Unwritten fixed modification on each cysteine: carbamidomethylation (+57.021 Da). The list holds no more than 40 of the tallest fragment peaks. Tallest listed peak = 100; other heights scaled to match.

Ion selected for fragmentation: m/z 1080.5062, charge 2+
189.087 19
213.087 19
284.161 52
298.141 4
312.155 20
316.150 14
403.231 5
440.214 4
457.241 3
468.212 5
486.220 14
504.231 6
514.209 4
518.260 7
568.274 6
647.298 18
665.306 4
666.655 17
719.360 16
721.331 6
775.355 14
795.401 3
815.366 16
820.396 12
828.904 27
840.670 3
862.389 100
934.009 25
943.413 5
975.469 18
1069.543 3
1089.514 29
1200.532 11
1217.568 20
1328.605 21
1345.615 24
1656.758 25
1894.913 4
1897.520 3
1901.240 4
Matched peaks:
ion	m/z
y(3) +QQK	403.231
y(4) +D	518.260
y(5) +E	647.298
y(6) +Q	775.355
y(7) +S	862.389
y(8) +I	975.469
y(9) +N	1089.514
y(10) +Q	1217.568
y(11) +Q	1345.615
y(14) +PDV	1656.758
y(14) 2+	828.904
b(2) +ST	189.087
b(5) +LSD	504.231
b(8) +PDV	815.366
y(10)-NH3	1200.532
y(11)-NH3	1328.605
y(14)-NH3 2+	820.396
b(3)-H2O	284.161
b(5)-H2O	486.220
internal DP	213.087
internal LSD-H2O	298.141
internal PDV	312.155
internal LSD	316.150
internal PDVQ	440.214
internal PDVQQ	568.274
Candidates, best first:
  STLSDPDVQQNISQEDQQK (confidence 99%)
PTMs: none | Chemical formula: C87H142N26O38 | Precursor error: +0.0 ppm | Backbone bonds with an ion: 11 of 18 | Measured neutral mass: 2158.998 Da | Order not shown by the fragments: S1-T2, L3-D5, P6-V8, Q17-K19

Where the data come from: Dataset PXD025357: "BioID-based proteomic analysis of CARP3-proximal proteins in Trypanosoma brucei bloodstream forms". The material is from Trypanosoma brucei. Conditions of this sample: material: cells; time: bloodstream form. The proteins had been digested by trypsin. The measurements were made on Q Exactive. Charge deconvolution was applied to those fragments whose charge was readable.